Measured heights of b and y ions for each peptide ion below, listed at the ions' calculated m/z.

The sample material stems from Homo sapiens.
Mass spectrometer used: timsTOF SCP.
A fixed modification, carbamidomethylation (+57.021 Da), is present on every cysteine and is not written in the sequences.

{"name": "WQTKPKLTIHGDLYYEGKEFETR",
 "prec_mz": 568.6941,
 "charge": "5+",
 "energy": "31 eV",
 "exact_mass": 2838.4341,
 "peak_list": [
  {"mz": 276.1666, "intensity": 26, "label": "y2"},
  {"mz": 276.6425, "intensity": 66, "label": "y4^2"},
  {"mz": 385.2214, "intensity": 65, "label": "b6^2"},
  {"mz": 405.2092, "intensity": 47, "label": "y3"},
  {"mz": 405.2112, "intensity": 82, "label": "y6^2"},
  {"mz": 416.1928, "intensity": 23, "label": "b3"},
  {"mz": 433.7220, "intensity": 68, "label": "y7^2"},
  {"mz": 498.2433, "intensity": 60, "label": "y8^2"},
  {"mz": 552.2776, "intensity": 61, "label": "y4"},
  {"mz": 579.7749, "intensity": 23, "label": "y9^2"},
  {"mz": 681.3203, "intensity": 58, "label": "y5"},
  {"mz": 703.3830, "intensity": 63, "label": "b12^2"},
  {"mz": 759.9250, "intensity": 100, "label": "b13^2"},
  {"mz": 803.8728, "intensity": 84, "label": "y13^2"},
  {"mz": 809.4152, "intensity": 19, "label": "y6"},
  {"mz": 866.4366, "intensity": 61, "label": "y7"},
  {"mz": 983.5673, "intensity": 9, "label": "b8"},
  {"mz": 995.4792, "intensity": 31, "label": "y8"}
]}

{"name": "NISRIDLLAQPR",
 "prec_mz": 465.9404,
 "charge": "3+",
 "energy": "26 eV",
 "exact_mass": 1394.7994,
 "peak_list": [
  {"mz": 400.2303, "intensity": 37, "label": "y3"},
  {"mz": 471.2674, "intensity": 11, "label": "y4"},
  {"mz": 584.3515, "intensity": 84, "label": "y5"},
  {"mz": 584.8435, "intensity": 100, "label": "y10^2"},
  {"mz": 699.3784, "intensity": 34, "label": "b6"},
  {"mz": 812.4625, "intensity": 41, "label": "y7"}
]}

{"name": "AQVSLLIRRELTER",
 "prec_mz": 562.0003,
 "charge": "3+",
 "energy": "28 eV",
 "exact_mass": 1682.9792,
 "peak_list": [
  {"mz": 299.1714, "intensity": 67, "label": "b3"},
  {"mz": 386.2034, "intensity": 63, "label": "b4"},
  {"mz": 402.2221, "intensity": 100, "label": "y6^2"},
  {"mz": 518.2933, "intensity": 52, "label": "y4"},
  {"mz": 536.8147, "intensity": 61, "label": "y8^2"},
  {"mz": 593.3568, "intensity": 68, "label": "y9^2"},
  {"mz": 647.3359, "intensity": 10, "label": "y5"},
  {"mz": 693.4148, "intensity": 88, "label": "y11^2"},
  {"mz": 742.9490, "intensity": 71, "label": "y12^2"},
  {"mz": 755.4410, "intensity": 72, "label": "b13^2"},
  {"mz": 806.9783, "intensity": 60, "label": "y13^2"}
]}

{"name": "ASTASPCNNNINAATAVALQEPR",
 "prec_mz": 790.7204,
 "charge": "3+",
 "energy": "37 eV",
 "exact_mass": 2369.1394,
 "peak_list": [
  {"mz": 272.1717, "intensity": 67, "label": "y2"},
  {"mz": 331.1612, "intensity": 55, "label": "b4"},
  {"mz": 401.2143, "intensity": 38, "label": "y3"},
  {"mz": 406.7349, "intensity": 49, "label": "y7^2"},
  {"mz": 418.1932, "intensity": 98, "label": "b5"},
  {"mz": 529.2729, "intensity": 82, "label": "y4"},
  {"mz": 642.3569, "intensity": 31, "label": "y5"},
  {"mz": 713.3940, "intensity": 46, "label": "y6"},
  {"mz": 789.3196, "intensity": 90, "label": "b8"},
  {"mz": 791.4208, "intensity": 55, "label": "y15^2"},
  {"mz": 812.4625, "intensity": 54, "label": "y7"},
  {"mz": 883.4996, "intensity": 100, "label": "y8"},
  {"mz": 903.3625, "intensity": 35, "label": "b9"},
  {"mz": 984.5473, "intensity": 40, "label": "y9"},
  {"mz": 1017.4055, "intensity": 64, "label": "b10"},
  {"mz": 1055.5844, "intensity": 25, "label": "y10"},
  {"mz": 1240.6644, "intensity": 52, "label": "y12"}
]}